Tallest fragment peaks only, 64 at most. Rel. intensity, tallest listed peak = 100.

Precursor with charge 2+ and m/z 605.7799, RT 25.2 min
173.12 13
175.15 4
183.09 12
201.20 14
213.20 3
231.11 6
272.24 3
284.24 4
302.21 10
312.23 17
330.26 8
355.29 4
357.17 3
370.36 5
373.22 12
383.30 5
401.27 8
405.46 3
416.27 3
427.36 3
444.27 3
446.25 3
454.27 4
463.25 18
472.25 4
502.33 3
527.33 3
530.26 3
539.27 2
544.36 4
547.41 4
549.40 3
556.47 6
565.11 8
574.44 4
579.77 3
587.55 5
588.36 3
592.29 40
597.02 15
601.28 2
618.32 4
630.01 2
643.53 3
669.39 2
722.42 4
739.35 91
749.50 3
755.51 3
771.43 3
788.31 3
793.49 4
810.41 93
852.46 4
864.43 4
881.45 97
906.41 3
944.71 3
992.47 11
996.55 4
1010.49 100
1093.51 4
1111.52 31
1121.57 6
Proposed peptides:
  VTEAAFEC(+57.02)QR (0.99)
Formula: C50H79N15O18S | Theoretical neutral mass: 1209.5448 Da | Mass error: +0.4 ppm | Explained intensity: 82% | Bond coverage: 8 of 9 | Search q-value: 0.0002 | Observed mass: 1209.545 Da
Explained peaks:
* 173.12 = a2
* 175.15 = y1
* 183.09 = b2-H2O
* 201.20 = b2
* 302.21 = a3
* 312.23 = b3-H2O
* 330.26 = b3
* 373.22 = a4
* 383.30 = b4-H2O
* 401.27 = b4
* 444.27 = a5
* 446.25 = y3-NH3
* 454.27 = b5-H2O
* 463.25 = y3
* 472.25 = b5
* 592.29 = y4
* 597.02 = precursor-H2O(2+)
* 601.28 = b6-H2O
* 722.42 = y5-NH3
* 739.35 = y5
* 810.41 = y6
* 864.43 = y7-NH3
* 881.45 = y7
* 992.47 = y8-H2O
* 1010.49 = y8
* 1093.51 = y9-H2O
* 1111.52 = y9

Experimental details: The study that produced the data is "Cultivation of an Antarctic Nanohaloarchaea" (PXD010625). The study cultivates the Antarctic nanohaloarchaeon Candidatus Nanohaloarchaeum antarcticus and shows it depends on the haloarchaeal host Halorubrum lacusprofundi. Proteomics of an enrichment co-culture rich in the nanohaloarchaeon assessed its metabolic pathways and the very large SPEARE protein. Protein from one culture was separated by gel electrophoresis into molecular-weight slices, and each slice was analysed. Experimental condition: run type: fraction series; organism: Candidatus Nanohaloarchaeum antarcticus with Halorubrum lacusprofundi (enrichment co-culture); material: cells (whole cell protein extract); extract: SDS-PAGE gel slice, in-gel trypsin digest; fraction: gel slice 95-175 kDa. Enzyme: trypsin. MS/MS acquired on Orbitrap Fusion Lumos. Fragment tolerance: 0.5 m/z.